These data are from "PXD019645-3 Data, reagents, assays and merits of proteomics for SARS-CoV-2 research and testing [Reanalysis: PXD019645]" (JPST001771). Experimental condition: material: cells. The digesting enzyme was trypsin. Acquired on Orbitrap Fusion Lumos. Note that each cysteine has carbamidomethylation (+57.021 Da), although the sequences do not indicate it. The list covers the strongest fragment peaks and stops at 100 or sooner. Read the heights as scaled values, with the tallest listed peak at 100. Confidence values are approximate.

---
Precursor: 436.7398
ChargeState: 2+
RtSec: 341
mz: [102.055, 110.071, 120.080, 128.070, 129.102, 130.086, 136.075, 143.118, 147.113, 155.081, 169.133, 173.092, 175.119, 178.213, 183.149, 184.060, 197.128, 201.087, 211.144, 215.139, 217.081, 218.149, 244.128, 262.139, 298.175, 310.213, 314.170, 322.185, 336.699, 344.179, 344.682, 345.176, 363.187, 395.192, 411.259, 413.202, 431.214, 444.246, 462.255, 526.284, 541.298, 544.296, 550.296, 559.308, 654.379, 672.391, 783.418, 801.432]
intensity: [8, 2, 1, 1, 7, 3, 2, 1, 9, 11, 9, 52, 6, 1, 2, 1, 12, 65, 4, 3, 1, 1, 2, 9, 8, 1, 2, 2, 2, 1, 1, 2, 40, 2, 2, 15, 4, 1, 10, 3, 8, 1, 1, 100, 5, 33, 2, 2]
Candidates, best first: {"AELPVTDK": 0.99}
Modified residues: none
Precursor mass error: -0.1 ppm
Matched intensity: 90%
Observed mass: 871.465 Da
Order not fixed by the main ion series: none
Assignments:
- y1, 147.113
- y2, 262.139
- y3, 363.187
- y4, 462.255
- y5, 559.308
- y6, 672.391
- y6^2+, 336.699
- y7, 801.432
- b2, 201.087
- b3, 314.170
- y1-18, 129.102
- y1-17, 130.086
- y2-18, 244.128
- y3-18, 345.176
- y4-18, 444.246
- y5-18, 541.298
- y6-18, 654.379
- y7-18, 783.418
- a2, 173.092
- internal PV-28, 169.133
- internal LP-28, 183.149
- internal PV, 197.128
- internal LP, 211.144
- internal TD, 217.081
- internal PVT, 298.175
- internal LPV, 310.213
- internal LPVT, 411.259
- internal PVTD, 413.202
- E immonium, 102.055